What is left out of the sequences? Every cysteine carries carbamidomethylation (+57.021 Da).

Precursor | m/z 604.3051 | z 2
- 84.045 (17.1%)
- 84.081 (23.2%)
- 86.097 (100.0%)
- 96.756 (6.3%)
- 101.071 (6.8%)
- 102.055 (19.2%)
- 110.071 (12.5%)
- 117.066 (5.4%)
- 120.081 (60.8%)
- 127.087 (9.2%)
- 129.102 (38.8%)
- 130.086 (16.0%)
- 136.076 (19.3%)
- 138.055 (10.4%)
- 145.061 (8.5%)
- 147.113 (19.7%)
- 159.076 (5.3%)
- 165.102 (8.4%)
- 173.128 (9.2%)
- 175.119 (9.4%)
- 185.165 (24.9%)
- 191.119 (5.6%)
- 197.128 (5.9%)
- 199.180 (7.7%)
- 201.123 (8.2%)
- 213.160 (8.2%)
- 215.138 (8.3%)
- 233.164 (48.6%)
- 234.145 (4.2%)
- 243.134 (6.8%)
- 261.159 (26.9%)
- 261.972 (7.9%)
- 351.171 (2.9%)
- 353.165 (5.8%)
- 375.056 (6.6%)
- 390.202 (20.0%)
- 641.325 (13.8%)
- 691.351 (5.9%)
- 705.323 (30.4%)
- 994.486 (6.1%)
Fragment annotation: 84.045 is imm E-H2O, 84.081 is imm K-NH3, 86.097 is imm L/I, 102.055 is imm E, 120.081 is imm F, 129.102 is y1-H2O, 130.086 is y1-NH3, 147.113 is y1, 215.138 is internal IE-CO, 233.164 is a2, 243.134 is internal IE, 261.159 is b2, 351.171 is y3, 353.165 is y7++, 390.202 is b3, 641.325 is y7-CH4SO, 705.323 is y7
Top candidate: FIELPGAEM(ox)GK
Estimated probability: 0.99
Modifications: oxidation on M9
Elemental formula: C54H86N12O17S
Matched intensity: 69%
Source protein: Glutamyl-tRNA synthetase (TRIADDRAFT_54976, B3RQG2)
Measured neutral mass: 1206.596 Da
Residues the ladder does not order: F1-I2, P5-E8, M9-G10

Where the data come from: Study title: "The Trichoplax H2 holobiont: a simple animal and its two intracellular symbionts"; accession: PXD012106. The sample under study is from Trichoplax sp. H2. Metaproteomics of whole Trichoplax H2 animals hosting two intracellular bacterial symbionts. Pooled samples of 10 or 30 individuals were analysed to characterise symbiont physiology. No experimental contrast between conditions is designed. Conditions of this sample: material: whole animals. The digesting enzyme was trypsin. The measurements used Q Exactive as the mass spectrometer and HCD for fragmentation.